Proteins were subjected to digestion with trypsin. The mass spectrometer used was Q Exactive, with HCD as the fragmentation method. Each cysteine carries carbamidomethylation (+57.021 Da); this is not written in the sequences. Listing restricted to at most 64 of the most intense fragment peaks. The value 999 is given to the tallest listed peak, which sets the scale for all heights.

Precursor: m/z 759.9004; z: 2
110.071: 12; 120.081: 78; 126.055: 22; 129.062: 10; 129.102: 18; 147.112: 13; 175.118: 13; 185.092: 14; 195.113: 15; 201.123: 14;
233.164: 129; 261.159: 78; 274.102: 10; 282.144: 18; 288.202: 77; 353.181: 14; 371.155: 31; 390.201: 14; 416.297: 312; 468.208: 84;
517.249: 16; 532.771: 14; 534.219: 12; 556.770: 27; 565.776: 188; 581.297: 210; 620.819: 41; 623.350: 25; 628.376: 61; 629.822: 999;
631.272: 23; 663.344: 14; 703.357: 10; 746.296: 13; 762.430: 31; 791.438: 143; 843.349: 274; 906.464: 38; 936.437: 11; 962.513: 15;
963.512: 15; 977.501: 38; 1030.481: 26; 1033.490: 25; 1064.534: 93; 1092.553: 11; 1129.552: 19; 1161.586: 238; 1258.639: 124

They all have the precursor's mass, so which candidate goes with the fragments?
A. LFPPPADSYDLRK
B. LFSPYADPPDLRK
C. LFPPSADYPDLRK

Option C.

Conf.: 0.99
Fragment assignments:
  147.112 y1
  416.297 y3
  628.376 y5
  791.438 y6
  906.464 y7
  977.501 y8
  1064.534 y9
  532.771 y9²⁺
  1161.586 y10
  581.297 y10²⁺
  1258.639 y11
  629.822 y11²⁺
  703.357 y12²⁺
  261.159 b2
  129.102 y1-H2O
  620.819 y11-H2O²⁺
  233.164 a2
  185.092 internal PS
  195.113 internal PP
  274.102 internal SAD
  282.144 internal PPS
  353.181 internal PPSA
  371.155 internal PSAD
  468.208 internal PPSAD
  534.219 internal PSADY
  631.272 internal PPSADY
  120.081 immonium F